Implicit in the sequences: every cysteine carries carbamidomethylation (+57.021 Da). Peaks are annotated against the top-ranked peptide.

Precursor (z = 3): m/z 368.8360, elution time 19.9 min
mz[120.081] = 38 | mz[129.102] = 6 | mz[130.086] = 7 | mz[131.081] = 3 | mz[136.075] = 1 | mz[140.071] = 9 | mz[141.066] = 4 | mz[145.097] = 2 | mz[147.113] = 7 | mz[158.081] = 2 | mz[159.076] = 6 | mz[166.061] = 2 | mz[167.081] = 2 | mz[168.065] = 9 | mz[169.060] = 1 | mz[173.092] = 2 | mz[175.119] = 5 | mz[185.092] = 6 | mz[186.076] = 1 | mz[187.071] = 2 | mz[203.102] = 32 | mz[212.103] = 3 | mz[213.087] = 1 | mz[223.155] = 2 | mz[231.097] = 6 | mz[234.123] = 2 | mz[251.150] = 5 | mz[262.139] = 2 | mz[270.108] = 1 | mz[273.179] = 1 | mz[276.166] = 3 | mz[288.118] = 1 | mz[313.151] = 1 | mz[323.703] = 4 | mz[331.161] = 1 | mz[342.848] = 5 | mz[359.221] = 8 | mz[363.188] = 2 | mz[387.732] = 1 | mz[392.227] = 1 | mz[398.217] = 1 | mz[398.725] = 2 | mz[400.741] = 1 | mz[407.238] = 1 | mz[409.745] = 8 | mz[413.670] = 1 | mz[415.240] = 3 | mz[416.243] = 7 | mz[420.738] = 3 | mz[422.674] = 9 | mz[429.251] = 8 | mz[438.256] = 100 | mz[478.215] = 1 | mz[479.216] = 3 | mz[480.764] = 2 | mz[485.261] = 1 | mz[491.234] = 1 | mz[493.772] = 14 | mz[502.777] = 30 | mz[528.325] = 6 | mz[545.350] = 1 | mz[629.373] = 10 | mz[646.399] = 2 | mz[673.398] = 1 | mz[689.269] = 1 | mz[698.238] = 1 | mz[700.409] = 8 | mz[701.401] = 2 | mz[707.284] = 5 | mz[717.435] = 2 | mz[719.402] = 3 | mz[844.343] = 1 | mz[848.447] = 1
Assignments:
immonium F 120.081
y1-H2O 129.102
y1-NH3 130.086
y1 147.113
y3-H2O²⁺ 173.092
y4-NH3²⁺ 231.097
y2 262.139
y5-H2O²⁺ 288.118
y3 363.188
b3 398.217
b7-NH3²⁺ 413.670
y7²⁺ 422.674
y4 478.215
y8²⁺ 479.216
y6-H2O 689.269
y6 707.284
y7 844.343
Match: FLHNDDTDK
Assignment confidence: confident
Modifications: none
Molecular formula: C47H69N13O18
Intensity explained: 22%
Bonds covered: 7 of 8
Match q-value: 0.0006
Residues whose order the peaks leave open: N4-D5

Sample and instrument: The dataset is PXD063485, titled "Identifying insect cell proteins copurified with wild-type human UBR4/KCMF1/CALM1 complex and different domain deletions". The analysed material came from Trichoplusia ni. Conditions of this sample: strain: High Five cells; material: purified recombinant human UBR4/KCMF1/CALM1 complex with copurified insect proteins; extract: HisTrap affinity and size-exclusion purification. Proteolysis: trypsin. MS/MS on Orbitrap Exploris 480, fragmentation by HCD.